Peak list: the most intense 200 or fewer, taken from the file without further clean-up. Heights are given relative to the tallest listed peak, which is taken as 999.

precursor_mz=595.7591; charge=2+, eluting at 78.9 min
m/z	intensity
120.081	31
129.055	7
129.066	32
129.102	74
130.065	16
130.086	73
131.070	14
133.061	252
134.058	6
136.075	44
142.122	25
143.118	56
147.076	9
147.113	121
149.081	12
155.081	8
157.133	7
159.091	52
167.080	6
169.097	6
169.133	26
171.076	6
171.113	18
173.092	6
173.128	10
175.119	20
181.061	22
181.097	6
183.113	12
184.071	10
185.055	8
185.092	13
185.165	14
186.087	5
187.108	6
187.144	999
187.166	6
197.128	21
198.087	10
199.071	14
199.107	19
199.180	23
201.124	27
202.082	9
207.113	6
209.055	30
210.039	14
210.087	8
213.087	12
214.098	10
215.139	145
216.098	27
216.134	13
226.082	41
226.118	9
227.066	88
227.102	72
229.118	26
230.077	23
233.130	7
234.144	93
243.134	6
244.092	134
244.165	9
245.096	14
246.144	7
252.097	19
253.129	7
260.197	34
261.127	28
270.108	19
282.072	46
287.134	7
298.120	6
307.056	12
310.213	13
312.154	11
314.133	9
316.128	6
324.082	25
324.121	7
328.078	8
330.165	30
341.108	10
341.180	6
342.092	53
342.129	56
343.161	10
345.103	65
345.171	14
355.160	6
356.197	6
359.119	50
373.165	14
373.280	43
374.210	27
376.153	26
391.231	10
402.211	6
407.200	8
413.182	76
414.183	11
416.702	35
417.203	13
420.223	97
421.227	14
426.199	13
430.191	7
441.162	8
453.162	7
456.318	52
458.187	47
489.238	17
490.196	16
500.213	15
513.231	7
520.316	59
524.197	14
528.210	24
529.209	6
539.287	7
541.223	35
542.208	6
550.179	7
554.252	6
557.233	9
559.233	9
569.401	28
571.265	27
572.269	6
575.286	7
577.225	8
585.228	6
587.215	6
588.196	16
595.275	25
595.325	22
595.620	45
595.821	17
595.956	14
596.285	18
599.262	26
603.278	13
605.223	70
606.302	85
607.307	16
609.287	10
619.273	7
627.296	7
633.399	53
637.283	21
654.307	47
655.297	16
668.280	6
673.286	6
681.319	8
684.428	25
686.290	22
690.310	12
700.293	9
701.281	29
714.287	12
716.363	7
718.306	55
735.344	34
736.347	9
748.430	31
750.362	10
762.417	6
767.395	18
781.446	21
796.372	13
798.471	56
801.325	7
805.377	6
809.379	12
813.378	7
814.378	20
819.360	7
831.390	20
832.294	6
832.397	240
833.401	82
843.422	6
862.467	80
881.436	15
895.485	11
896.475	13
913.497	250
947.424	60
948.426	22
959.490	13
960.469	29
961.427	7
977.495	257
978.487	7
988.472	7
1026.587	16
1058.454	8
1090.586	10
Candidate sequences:
1. DQDPEWWSK, very strong
Mods: none
Chemical formula: C54H71N13O18
Share of listed intensity explained: 28%
Cleavages seen: 7 of 8
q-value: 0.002
Measured neutral mass: 1189.504 Da
Residues the ladder does not order: D1-Q2
Peaks accounted for:
* 147.113 = y1 +K
* 234.144 = y2 +S
* 420.223 = y3 +W
* 606.302 = y4 +W
* 735.344 = y5 +E
* 832.397 = y6 +P
* 416.702 = y6^2
* 947.424 = y7 +D
* 244.092 = b2 +DQ
* 359.119 = b3 +D
* 129.102 = y1-H2O
* 130.086 = y1-NH3
* 216.134 = y2-H2O
* 402.211 = y3-H2O
* 1058.454 = y8-NH3
* 226.082 = b2-H2O
* 227.066 = b2-NH3
* 341.108 = b3-H2O
* 342.092 = b3-NH3
* 216.098 = a2
* 324.121 = int. DPE-H2O
* 342.129 = int. DPE
* 413.182 = int. PEW
* 528.210 = int. DPEW
* 599.262 = int. PEWW
* 686.290 = int. PEWWS
* 159.091 = imm. W
* 245.096 = b2 M+1
* 414.183 = int. PEW M+1
* 417.203 = y6^2 M+1
* 421.227 = y3 M+1
* 529.209 = int. DPEW M+1
* 607.307 = y4 M+1
* 736.347 = y5 M+1
* 833.401 = y6 M+1
* 948.426 = y7 M+1

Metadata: The sample was taken from Marchantia polymorpha. Enzyme used for proteolysis: trypsin. Which instrument and fragmentation? Orbitrap Exploris 480 and HCD.